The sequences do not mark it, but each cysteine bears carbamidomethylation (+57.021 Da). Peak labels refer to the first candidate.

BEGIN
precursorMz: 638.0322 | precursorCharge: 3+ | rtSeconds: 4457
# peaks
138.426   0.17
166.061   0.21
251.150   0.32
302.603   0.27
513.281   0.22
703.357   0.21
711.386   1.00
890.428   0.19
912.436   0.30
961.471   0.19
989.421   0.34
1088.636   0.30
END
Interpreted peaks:
b2	251.150
y5	513.281
y7	711.386
b10	1088.636
Call: IHGLDRIPSVLPTPPSGR
Match probability: 0.60
Close rivals: other (confidence 0.40)
Observed mass: 1911.075 Da

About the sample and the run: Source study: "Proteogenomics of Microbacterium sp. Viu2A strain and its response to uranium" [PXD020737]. Source species: Microbacterium sp. The sample: strain: Viu2A. Proteins were digested with trypsin. For these measurements the instrument was Q Exactive HF.